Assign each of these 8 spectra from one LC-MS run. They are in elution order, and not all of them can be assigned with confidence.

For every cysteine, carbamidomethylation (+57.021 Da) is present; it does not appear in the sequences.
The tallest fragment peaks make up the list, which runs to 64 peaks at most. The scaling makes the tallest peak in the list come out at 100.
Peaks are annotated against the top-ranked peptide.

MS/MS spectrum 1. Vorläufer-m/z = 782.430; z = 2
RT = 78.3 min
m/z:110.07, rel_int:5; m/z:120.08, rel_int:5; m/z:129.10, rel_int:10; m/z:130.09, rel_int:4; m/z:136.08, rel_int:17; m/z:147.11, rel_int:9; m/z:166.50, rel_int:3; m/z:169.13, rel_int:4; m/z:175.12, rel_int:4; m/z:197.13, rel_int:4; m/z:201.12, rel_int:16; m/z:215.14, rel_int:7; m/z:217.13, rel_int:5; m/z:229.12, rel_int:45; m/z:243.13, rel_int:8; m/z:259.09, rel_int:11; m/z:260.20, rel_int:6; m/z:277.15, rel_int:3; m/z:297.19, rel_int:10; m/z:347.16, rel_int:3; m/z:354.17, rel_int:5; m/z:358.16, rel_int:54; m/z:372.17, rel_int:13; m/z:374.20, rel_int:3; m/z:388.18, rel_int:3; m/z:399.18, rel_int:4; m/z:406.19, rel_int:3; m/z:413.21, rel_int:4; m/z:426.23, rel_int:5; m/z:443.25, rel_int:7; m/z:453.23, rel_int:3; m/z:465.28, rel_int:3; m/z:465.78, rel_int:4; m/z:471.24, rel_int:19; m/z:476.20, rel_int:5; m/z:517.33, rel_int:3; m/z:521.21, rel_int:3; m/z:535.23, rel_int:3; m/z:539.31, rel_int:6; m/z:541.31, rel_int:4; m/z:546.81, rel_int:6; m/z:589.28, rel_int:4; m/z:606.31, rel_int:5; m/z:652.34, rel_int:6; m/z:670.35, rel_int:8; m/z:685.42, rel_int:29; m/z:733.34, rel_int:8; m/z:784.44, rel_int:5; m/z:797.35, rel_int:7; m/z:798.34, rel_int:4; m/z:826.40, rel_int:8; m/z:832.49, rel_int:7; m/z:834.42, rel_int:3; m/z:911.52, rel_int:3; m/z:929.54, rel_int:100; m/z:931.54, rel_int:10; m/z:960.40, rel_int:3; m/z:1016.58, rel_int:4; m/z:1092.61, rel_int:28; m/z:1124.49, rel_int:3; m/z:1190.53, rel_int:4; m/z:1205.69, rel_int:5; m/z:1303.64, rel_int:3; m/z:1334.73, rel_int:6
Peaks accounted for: 147.11 is y1 +K | 260.20 is y2 +I | 517.33 is y4 +KE | 685.42 is y6 +PA | 832.49 is y7 +F | 929.54 is y8 +P | 465.28 is y8^2 | 1092.61 is y9 +Y | 546.81 is y9^2 | 1205.69 is y10 +L | 1334.73 is y11 +E | 229.12 is b2 +VE | 358.16 is b3 +E | 471.24 is b4 +L | 129.10 is y1-H2O | 130.09 is y1-NH3 | 453.23 is b4-H2O | 201.12 is a2 | 443.25 is a4 | 215.14 is internal-EL-CO | 243.13 is internal-EL | 259.09 is internal-EE | 277.15 is internal-LY | 297.19 is internal-PAK | 354.17 is internal-EEL-H2O | 372.17 is internal-EEL | 406.19 is internal-ELY | 426.23 is internal-PAKE | 539.31 is internal-PAKEI | 541.31 is internal-PFPAK | 670.35 is internal-PFPAKE | 120.08 is Imm-F | 136.08 is Imm-Y | 465.78 is y8^2 isotope
Sequence: VEELYPFPAKEIK via the M+1 peak (confident, 99%)
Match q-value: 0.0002 | Species: Bacillus atrophaeus | Precursor neutral mass: 1562.845 Da (M+1 peak) | Order not fixed by the main ion series: V1-E2, P8-A9, K10-E11

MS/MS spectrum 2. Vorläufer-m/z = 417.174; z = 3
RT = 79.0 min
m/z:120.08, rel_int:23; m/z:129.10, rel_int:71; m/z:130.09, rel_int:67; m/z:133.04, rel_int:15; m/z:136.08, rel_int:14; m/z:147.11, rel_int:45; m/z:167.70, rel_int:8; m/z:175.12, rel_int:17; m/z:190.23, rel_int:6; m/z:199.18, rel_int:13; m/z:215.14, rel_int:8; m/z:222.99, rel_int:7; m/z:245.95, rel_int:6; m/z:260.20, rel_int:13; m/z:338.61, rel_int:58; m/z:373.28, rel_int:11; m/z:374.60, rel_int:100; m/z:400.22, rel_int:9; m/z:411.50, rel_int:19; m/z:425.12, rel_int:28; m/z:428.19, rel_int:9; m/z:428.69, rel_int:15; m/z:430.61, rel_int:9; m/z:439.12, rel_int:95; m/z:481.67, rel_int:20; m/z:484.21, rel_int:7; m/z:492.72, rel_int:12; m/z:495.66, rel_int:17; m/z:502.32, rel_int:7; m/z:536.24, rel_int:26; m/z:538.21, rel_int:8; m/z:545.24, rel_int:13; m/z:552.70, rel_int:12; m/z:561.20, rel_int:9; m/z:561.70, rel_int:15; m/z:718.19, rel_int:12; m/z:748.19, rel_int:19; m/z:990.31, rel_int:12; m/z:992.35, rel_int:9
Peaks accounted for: 147.11 is y1 +K | 260.20 is y2 +I | 373.28 is y3 +L | 502.32 is y4 +E | 545.24 is y9^2 | 748.19 is b6 | 990.31 is b8 +EL | 129.10 is y1-H2O | 130.09 is y1-NH3 | 492.72 is y8-H2O^2 | 536.24 is y9-H2O^2 | 133.04 is a1 | 411.50 is precursor-NH3^3 | 120.08 is Imm-F
Sequence: CSEFADELIK + a calcium ion in place of two protons (+37.947 Da) (site open) (fairly confident, 90%)
Species: Bacillus atrophaeus | Precursor neutral mass: 1248.500 Da

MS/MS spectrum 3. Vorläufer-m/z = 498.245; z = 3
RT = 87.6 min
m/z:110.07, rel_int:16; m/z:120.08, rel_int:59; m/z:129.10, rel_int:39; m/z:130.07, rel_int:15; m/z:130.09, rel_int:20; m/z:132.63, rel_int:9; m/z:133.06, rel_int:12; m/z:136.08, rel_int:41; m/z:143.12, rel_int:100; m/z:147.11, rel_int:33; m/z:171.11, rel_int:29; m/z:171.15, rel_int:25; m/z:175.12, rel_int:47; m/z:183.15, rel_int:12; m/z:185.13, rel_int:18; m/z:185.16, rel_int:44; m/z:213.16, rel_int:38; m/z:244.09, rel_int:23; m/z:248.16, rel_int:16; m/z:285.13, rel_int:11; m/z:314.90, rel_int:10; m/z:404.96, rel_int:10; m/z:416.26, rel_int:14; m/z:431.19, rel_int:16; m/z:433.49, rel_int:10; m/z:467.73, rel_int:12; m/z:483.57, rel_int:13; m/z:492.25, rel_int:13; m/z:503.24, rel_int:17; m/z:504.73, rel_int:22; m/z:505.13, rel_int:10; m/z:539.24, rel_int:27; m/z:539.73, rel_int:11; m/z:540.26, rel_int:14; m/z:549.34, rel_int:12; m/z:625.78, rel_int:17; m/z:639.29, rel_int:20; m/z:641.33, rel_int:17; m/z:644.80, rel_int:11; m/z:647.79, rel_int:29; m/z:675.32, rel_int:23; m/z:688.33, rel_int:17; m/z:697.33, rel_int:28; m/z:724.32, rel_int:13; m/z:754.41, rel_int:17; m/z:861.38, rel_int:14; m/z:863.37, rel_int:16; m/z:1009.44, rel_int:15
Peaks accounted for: 175.12 is y1 +R | 416.26 is y3 +QL | 504.73 is y8^2 | 647.79 is y11^2 +NAT | 697.33 is y12^2 +V | 639.29 is y11-NH3^2 | 688.33 is y12-H2O^2 | 171.15 is a2 | 492.25 is precursor-H2O^3
Sequence: VVNATGPWVDQLR, carrying a calcium ion in place of two protons (+37.947 Da) at an undetermined site (tentative, 40%)
Precursor neutral mass: 1491.713 Da

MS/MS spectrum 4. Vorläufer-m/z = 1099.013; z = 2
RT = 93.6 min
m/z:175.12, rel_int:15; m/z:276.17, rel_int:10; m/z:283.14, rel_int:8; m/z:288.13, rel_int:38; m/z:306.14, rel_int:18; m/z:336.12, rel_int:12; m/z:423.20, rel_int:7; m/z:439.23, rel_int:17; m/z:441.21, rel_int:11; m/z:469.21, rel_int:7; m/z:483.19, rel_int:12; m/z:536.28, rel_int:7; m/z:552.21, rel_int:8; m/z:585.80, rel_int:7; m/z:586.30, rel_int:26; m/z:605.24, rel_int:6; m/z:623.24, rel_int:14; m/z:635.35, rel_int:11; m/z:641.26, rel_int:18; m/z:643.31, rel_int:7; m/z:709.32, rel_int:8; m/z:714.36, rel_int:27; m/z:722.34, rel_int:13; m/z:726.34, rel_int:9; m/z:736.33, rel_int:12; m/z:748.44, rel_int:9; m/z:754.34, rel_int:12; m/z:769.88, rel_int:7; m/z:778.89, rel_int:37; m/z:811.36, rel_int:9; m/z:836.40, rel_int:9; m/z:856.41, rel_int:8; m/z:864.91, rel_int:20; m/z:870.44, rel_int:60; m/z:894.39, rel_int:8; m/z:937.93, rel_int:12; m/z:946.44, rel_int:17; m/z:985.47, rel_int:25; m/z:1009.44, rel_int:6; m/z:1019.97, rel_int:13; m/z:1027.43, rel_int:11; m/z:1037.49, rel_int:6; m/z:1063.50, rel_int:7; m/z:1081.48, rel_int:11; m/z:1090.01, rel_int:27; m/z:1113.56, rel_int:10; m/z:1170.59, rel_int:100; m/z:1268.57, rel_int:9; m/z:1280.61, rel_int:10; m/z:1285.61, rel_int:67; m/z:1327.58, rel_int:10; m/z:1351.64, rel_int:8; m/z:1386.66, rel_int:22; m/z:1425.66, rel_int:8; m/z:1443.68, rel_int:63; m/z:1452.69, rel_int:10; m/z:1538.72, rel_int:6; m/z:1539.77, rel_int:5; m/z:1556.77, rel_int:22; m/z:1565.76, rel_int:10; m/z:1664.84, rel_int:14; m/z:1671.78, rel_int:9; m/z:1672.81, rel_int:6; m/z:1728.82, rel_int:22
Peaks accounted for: 175.12 is y1 +R | 276.17 is y2 +T | 439.23 is y3 +Y | 586.30 is y4 +F | 714.36 is y5 +Q | 870.44 is y7 +GV | 985.47 is y8 +D | 1113.56 is y9 +K | 1170.59 is y10 +G | 585.80 is y10^2 | 1285.61 is y11 +N(+0.98) | 643.31 is y11^2 | 1386.66 is y12 +T | 1443.68 is y13 +G | 722.34 is y13^2 | 1556.77 is y14 +L | 778.89 is y14^2 | 1671.78 is y15 +D | 836.40 is y15^2 | 1728.82 is y16 +G | 864.91 is y16^2 | 946.44 is y17^2 +Y | 1019.97 is y18^2 +F | 1063.50 is y19^2 +S | 306.14 is b3 +ASF | 469.21 is b4 +Y | 641.26 is b6 +GD | 754.34 is b7 +L | 811.36 is b8 +G | 1027.43 is b10 +TN(+0.98) | 1327.58 is b13 +GKD | 1425.66 is y13-H2O | 769.88 is y14-H2O^2 | 937.93 is y17-NH3^2 | 288.13 is b3-H2O | 623.24 is b6-H2O | 736.33 is b7-H2O | 894.39 is b9-H2O | 441.21 is a4 | 726.34 is a7 | 1090.01 is precursor-H2O^2 | 336.12 is internal-YGD | 483.19 is internal-FYGD
Sequence: ASFYGDLGTN(+0.98)GKDGVQFYTR (confident, 99%)
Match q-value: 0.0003 | Species: Bacillus atrophaeus | Precursor neutral mass: 2196.011 Da | Order not fixed by the main ion series: G14-V15

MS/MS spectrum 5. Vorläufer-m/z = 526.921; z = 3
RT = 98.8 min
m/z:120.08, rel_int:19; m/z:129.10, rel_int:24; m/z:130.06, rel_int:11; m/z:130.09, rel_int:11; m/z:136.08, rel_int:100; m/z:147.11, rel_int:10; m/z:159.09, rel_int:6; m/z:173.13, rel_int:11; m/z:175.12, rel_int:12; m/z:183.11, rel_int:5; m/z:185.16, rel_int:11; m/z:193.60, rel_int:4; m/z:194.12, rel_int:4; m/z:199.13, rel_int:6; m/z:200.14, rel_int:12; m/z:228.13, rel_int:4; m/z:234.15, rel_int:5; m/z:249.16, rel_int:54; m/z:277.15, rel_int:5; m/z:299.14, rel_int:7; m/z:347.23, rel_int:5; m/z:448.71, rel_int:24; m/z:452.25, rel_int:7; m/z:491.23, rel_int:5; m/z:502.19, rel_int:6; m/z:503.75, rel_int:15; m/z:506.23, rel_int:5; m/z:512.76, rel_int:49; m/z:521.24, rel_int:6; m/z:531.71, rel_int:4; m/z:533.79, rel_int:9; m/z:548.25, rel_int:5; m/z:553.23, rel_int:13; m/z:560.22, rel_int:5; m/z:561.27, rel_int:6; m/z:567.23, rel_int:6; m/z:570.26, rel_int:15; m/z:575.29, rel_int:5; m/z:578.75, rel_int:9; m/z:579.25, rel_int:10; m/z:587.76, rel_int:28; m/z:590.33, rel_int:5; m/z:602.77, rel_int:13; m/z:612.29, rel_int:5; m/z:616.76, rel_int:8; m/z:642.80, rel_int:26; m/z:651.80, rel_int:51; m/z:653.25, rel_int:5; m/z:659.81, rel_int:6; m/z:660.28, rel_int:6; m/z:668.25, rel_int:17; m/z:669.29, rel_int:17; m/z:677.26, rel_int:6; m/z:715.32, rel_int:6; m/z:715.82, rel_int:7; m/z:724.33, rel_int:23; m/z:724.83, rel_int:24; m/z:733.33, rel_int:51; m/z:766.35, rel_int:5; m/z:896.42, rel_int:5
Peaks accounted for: 147.11 is y1 +K | 234.15 is y2 +S | 347.23 is y3 +L | 651.80 is y12^2 | 733.33 is y13^2 +Y | 277.15 is b2 +LY | 129.10 is y1-H2O | 130.09 is y1-NH3 | 561.27 is y11-H2O^2 | 642.80 is y12-H2O^2 | 724.33 is y13-H2O^2 | 249.16 is a2 | 521.24 is precursor-NH3^3 | 200.14 is internal-NL-CO | 228.13 is internal-NL | 136.08 is Imm-Y
Sequence: LYYDGANLNAVLSK with a calcium ion in place of two protons (+37.947 Da) (unlocalised) (tentative, 40%)
Precursor neutral mass: 1577.741 Da

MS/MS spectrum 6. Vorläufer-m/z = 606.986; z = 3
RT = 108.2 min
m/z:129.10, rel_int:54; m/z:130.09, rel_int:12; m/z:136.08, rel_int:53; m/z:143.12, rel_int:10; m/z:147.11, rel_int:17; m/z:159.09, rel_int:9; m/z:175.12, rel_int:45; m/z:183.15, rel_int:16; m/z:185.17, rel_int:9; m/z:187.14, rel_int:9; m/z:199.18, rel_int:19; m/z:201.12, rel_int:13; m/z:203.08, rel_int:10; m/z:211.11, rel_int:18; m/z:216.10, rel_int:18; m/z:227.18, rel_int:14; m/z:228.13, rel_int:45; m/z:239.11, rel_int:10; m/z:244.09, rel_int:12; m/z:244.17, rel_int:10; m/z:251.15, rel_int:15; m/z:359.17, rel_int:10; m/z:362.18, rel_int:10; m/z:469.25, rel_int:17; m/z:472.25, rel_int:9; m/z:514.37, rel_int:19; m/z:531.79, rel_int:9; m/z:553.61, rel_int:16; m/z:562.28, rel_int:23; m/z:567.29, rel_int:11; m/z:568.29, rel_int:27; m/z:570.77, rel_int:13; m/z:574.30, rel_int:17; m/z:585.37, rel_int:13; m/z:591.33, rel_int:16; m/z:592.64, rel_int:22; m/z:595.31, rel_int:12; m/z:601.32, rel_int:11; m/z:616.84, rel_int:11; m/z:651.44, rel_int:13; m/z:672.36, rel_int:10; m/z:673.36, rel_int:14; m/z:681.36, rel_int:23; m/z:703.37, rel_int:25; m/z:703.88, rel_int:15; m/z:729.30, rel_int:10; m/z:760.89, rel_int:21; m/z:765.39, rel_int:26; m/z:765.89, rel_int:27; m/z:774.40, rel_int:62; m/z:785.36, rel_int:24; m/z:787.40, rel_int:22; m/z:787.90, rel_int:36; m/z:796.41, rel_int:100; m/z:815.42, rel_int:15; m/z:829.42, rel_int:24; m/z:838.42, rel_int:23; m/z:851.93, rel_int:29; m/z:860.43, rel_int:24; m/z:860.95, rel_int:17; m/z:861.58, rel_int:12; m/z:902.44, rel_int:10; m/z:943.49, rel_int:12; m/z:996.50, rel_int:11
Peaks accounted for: 175.12 is y1 +R | 514.37 is y4 +III | 651.44 is y5 +H | 861.58 is y7 +PL | 703.37 is y11^2 | 760.89 is y12^2 +D | 796.41 is y13^2 +A | 860.43 is y14^2 +Q | 228.13 is b2 +VQ | 787.40 is y13-H2O^2 | 787.90 is y13-NH3^2 | 851.93 is y14-NH3^2 | 211.11 is b2-NH3 | 601.32 is precursor-NH3^3 | 136.08 is Imm-Y
Sequence: VQADELTYPLHIIIR + a calcium ion in place of two protons (+37.947 Da) (site open) (fairly confident, 90%)
Species: Bacillus atrophaeus | Precursor neutral mass: 1817.936 Da

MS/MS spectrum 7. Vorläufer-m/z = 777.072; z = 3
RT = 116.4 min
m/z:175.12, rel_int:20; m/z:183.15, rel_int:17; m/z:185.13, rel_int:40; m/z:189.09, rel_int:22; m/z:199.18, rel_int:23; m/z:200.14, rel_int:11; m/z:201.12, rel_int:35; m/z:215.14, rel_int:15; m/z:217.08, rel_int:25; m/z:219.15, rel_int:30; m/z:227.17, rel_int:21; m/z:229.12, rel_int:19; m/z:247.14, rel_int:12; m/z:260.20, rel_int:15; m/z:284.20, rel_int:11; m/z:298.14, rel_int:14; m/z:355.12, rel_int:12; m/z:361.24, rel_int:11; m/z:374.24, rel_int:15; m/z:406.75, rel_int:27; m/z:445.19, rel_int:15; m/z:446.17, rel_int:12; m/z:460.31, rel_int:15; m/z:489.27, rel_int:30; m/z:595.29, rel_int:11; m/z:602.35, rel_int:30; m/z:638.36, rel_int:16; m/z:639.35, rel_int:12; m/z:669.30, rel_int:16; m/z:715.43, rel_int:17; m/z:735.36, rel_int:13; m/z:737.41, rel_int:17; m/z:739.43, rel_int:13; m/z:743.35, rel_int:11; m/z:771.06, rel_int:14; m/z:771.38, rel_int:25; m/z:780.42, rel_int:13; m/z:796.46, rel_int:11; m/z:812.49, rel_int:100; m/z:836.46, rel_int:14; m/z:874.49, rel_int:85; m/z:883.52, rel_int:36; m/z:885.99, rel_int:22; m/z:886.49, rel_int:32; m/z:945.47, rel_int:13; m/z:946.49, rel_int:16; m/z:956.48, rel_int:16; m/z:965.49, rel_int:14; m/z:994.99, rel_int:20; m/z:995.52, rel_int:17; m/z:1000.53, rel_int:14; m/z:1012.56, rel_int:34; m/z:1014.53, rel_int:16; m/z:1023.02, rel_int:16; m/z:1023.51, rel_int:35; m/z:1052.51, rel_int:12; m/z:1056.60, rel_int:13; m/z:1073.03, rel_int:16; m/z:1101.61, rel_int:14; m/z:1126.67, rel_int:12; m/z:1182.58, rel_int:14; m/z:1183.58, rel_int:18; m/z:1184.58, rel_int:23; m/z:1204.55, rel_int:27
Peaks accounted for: 260.20 is y2 +LK | 374.24 is y3 +N | 489.27 is y4 +D | 602.35 is y5 +I | 715.43 is y6 +I | 812.49 is y7 +P | 406.75 is y7^2 | 883.52 is y8 +A | 1012.56 is y9 +E | 994.99 is y18^2 | 1023.51 is y19^2 +G | 1073.03 is y20^2 +V | 185.13 is b2 +IA | 284.20 is b3 +V | 737.41 is b8 | 1204.55 is b12 | 995.52 is y9-NH3 | 771.06 is precursor-H2O^3 | 298.14 is internal-PEA
Sequence: IAVGPEAVGCIDIEAPIIDNLK plus a sodium ion in place of a proton (+21.982 Da), site not determined (fairly confident, 90%)
Species: Bacillus atrophaeus | Precursor neutral mass: 2328.194 Da

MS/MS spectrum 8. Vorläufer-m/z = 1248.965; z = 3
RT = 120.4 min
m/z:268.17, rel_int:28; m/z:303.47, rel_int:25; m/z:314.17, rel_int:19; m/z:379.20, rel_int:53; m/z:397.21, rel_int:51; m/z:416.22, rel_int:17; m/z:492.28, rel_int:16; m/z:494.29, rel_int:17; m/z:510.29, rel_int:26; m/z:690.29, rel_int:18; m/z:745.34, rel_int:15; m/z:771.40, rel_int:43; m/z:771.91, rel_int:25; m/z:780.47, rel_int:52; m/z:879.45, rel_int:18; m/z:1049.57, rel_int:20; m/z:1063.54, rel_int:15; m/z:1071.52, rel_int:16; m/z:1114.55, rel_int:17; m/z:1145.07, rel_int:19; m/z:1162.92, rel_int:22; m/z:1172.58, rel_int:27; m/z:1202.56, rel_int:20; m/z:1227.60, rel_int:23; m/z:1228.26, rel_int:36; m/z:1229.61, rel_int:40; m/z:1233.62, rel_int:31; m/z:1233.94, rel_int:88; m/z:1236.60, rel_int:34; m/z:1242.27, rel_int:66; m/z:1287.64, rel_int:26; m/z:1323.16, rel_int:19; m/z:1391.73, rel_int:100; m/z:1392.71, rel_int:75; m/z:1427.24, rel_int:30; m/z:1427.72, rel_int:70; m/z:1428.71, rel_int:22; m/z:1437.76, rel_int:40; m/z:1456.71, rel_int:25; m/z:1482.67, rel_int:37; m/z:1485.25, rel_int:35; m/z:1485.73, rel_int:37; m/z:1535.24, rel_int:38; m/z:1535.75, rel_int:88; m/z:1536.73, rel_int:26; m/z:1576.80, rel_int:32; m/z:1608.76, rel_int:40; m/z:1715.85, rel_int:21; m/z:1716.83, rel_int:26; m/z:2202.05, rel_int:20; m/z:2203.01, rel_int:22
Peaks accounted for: 494.29 is y4 | 1437.76 is y12 | 1715.85 is y14 +YD | 1391.73 is y24^2 | 1427.24 is y25^2 +A | 1535.24 is y27^2 +TD | 1608.76 is y28^2 +M(+15.99) | 314.17 is b3 +ELA | 1172.58 is b11 | 1535.75 is y13-NH3 | 1063.54 is y18-H2O^2 | 397.21 is b4-H2O | 510.29 is b5-H2O | 1716.83 is b31-H2O^2
Sequence: ELATIM(+15.99)TDAPIDISLAELDYDGFNREQVISIFK via the M+1 peak (fairly confident, 85%)
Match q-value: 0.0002 | Species: Bacillus atrophaeus | Precursor neutral mass: 3743.873 Da (M+1 peak) | Order not fixed by the main ion series: E1-A3, T4-I5, T7-D8, P10-I11, D12-D19, Y20-D21, G22-I29, S30-K33

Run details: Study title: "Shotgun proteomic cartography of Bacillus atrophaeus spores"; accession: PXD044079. Sample species: Bacillus atrophaeus ATCC 9372. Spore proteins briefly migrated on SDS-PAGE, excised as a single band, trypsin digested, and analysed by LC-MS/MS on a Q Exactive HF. The sample: strain: ATCC 9372; material: spores; extract: SDS-PAGE single band, trypsin digest. Protease: trypsin. Data acquired on Q Exactive HF.